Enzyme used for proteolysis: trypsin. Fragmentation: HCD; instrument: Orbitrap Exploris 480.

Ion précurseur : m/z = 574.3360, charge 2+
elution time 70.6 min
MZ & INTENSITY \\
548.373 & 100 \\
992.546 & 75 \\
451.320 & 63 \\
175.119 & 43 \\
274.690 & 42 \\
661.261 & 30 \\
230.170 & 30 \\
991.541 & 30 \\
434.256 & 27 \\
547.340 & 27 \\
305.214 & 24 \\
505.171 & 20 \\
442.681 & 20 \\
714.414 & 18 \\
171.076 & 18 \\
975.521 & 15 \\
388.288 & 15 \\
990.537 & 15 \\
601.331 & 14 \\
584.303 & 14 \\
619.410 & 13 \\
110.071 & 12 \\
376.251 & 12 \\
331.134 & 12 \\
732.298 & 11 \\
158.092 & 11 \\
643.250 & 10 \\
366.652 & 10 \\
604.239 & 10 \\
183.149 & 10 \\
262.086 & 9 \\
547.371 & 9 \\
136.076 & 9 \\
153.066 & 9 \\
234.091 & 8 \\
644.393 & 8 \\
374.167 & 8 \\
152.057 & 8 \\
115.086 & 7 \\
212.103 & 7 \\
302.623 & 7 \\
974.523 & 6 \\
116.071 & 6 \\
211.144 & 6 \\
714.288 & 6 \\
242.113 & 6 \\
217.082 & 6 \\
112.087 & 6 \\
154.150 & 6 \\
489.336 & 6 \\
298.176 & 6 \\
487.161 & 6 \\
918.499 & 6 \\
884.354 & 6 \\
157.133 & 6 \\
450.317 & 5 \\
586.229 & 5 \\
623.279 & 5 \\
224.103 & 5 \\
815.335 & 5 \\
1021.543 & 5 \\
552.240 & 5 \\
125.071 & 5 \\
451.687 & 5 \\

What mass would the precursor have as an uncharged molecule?
The neutral mass is 1146.657 Da, from (m/z − 1.00728) × 2.

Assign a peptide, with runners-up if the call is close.
#1 [TMTpro]-EIPISER (strong)

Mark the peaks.
175.119 y1; 601.331 y5; 714.414 y6; 434.256 b1; 547.340 b2; 644.393 b3; 158.092 y1-NH3; 374.167 y3-NH3; 584.303 y5-NH3; 112.087 immonium R-NH3; 305.214 cleaved tag

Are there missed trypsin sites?
None present.

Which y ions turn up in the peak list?
y1, y5 and y6.

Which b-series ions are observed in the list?
b1, b2 and b3.